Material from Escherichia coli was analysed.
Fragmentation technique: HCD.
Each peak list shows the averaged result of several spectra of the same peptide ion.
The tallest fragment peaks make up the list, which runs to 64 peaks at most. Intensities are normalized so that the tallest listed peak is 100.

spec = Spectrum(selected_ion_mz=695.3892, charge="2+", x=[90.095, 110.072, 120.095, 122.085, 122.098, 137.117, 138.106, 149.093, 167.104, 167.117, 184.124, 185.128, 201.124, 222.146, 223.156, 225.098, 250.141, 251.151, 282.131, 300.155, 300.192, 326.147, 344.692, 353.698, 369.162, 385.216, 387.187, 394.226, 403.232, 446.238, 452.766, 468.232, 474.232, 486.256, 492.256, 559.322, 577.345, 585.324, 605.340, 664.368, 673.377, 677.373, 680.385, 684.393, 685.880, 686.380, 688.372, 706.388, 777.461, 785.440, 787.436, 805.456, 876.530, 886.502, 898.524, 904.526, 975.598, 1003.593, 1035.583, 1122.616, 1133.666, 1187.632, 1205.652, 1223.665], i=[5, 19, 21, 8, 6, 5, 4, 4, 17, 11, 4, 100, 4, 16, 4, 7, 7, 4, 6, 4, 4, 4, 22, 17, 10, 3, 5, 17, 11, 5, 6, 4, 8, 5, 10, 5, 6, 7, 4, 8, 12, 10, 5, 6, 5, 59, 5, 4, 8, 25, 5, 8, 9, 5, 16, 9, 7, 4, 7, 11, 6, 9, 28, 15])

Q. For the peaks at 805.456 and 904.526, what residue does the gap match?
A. The spacing of 99.070 matches valine (V), whose residue mass is 99.068.

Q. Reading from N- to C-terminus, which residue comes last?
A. Residue: arginine (R).

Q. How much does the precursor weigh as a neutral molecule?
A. The calculation (m/z − 1.00728) × 2 returns 1388.764 Da.

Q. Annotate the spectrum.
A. [(185.128, "y1 +R(+10)"), (300.155, "y2 +D"), (387.187, "y3 +S"), (486.256, "y4 +V"), (585.324, "y5 +V"), (684.393, "y6 +V"), (785.440, "y7 +T"), (898.524, "y8 +I"), (1035.583, "y9 +H"), (1122.616, "y10 +S"), (1223.665, "y11 +T"), (492.256, "b4"), (605.340, "b5 +I"), (706.388, "b6 +T"), (353.698, "b6²⁺"), (805.456, "b7 +V"), (403.232, "b7²⁺"), (904.526, "b8 +V"), (452.766, "b8²⁺"), (1003.593, "b9 +V"), (1205.652, "b11 +SD"), (167.117, "y1-H2O"), (688.372, "b6-H2O"), (344.692, "b6-H2O²⁺"), (394.226, "b7-H2O²⁺"), (1187.632, "b11-H2O"), (577.345, "a5"), (777.461, "a7"), (876.530, "a8"), (975.598, "a9"), (686.380, "prec-H2O²⁺"), (201.124, "internal TV"), (223.156, "internal HI-CO"), (225.098, "internal SH"), (251.151, "internal HI"), (300.192, "internal TVV"), (326.147, "internal TSH"), (110.072, "H immonium")]

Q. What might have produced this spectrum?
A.
* R(+10)TSHITVVVSDR(+10)	99%

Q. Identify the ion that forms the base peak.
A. The peak at m/z 185.128 comes from y1, that is, the last residue (R), charge 1+.

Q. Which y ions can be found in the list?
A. y1, y2, y3, y4, y5, y6, y7, y8, y9, y10 and y11.